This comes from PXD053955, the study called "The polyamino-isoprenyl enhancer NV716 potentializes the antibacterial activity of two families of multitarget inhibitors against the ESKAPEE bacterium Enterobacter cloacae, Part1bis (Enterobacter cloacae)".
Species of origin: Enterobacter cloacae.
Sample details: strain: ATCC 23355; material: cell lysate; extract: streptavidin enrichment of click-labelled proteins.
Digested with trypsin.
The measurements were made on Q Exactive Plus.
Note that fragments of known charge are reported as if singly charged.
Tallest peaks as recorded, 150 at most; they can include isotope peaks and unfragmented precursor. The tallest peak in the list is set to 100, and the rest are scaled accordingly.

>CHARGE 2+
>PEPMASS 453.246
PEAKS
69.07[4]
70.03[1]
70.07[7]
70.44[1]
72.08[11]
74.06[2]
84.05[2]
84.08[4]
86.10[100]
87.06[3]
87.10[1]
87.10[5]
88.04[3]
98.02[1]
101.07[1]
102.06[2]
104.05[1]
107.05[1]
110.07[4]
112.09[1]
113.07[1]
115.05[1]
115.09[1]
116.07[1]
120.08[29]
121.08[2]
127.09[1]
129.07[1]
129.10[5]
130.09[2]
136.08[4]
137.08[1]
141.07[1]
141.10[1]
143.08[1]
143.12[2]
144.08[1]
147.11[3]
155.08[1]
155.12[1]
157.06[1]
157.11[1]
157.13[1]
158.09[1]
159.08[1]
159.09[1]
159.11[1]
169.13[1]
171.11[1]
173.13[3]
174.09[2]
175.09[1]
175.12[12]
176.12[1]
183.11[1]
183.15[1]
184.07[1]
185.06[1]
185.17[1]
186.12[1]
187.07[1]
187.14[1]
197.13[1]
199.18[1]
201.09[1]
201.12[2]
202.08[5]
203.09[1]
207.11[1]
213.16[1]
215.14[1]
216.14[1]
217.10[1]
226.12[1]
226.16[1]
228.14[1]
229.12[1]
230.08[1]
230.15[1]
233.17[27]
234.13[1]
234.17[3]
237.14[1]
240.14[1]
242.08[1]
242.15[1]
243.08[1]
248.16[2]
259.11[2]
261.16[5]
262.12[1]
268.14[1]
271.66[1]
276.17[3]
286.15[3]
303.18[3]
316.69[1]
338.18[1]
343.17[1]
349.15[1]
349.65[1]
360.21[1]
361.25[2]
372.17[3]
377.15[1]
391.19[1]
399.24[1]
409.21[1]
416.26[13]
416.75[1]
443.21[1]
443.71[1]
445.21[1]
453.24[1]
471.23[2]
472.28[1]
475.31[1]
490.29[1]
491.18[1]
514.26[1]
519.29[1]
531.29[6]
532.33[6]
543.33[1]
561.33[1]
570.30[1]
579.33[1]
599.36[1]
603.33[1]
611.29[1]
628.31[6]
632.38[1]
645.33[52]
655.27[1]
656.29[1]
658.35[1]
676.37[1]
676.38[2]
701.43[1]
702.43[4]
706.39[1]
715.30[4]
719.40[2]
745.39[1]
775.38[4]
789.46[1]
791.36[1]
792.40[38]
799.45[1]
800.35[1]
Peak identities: 84.05 immonium Q-NH3; 86.10 immonium L/I; 87.06 immonium N; 87.10 immonium L/I isotope; 88.04 immonium D; 101.07 immonium Q; 112.09 immonium R-NH3; 120.08 immonium F; 121.08 immonium F isotope; 157.11 y1-H2O; 158.09 y1-NH3; 175.12 y1; 176.12 y1 isotope; 201.12 internal DI-CO; 202.08 internal ND-CO; 203.09 internal ND-CO isotope; 229.12 internal DI; 230.08 internal ND; 233.17 a2; 234.13 internal FN-CO; 234.17 a2 isotope; 242.15 internal IQ; 261.16 b2; 262.12 internal FN; 286.15 y2-NH3; 303.18 y2; 343.17 internal NDI; 377.15 internal FND; 399.24 y3-NH3; 416.26 y3; 514.26 y4-NH3; 531.29 y4; 628.31 y5-NH3; 645.33 y5; 775.38 y6-NH3; 792.40 y6
Top candidate: IFNDIQR (0.99)
Modified residues: none
Intensity explained: 71%
Bonds covered: 6 of 6
Protein's organism: Enterobacter cloacae
Observed mass: 904.477 Da
Stretches of unproven order: none